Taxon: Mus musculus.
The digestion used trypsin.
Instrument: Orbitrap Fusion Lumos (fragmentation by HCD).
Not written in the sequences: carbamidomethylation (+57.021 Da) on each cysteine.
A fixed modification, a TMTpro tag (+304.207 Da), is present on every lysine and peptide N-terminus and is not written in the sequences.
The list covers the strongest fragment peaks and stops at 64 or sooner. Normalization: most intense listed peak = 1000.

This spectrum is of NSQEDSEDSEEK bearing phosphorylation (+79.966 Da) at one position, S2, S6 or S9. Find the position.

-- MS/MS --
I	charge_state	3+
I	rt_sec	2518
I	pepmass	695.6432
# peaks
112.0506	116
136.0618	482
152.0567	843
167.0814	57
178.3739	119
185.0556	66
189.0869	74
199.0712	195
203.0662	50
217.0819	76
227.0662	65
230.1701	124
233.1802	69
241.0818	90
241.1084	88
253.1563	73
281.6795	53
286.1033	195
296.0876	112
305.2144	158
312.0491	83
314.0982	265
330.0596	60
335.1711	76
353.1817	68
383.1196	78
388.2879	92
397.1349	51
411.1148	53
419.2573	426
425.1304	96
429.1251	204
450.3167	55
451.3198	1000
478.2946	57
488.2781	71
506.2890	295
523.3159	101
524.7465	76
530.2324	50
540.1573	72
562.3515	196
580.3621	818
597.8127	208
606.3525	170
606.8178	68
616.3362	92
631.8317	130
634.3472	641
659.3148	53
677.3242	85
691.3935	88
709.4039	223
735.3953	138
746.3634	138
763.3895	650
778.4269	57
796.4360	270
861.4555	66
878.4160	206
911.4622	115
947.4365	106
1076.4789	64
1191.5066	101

The modification is assigned to S6: NSQEDS[Phospho]EDSEEK. The ions y(4) at 796.4360 and y(5) at 911.4622 fit S6 and not S9. The ion evidence from b(2) at 506.2890, b(3) at 634.3472 and b(4) at 763.3895 matches a modified S6 and not a modification on S2.

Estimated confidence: high, 99%
Explained peaks: 185.0556 -> int DS-18, 189.0869 -> int SE-28, 199.0712 -> int SE-18, 203.0662 -> int DS, 217.0819 -> int SE, 281.6795 -> y(2)-18^2+, 305.2144 -> tag ion, 419.2573 -> b(1), 451.3198 -> y(1), 478.2946 -> a(2), 488.2781 -> b(2)-18, 506.2890 -> b(2), 562.3515 -> y(2)-18, 580.3621 -> y(2), 606.3525 -> a(3), 616.3362 -> b(3)-18, 634.3472 -> b(3), 691.3935 -> y(3)-18, 709.4039 -> y(3), 735.3953 -> a(4), 746.3634 -> b(4)-17, 763.3895 -> b(4), 778.4269 -> y(4)-18, 796.4360 -> y(4), 878.4160 -> b(5), 911.4622 -> y(5), 947.4365 -> b(6)-98, 1076.4789 -> b(7)-98, 1191.5066 -> b(8)-98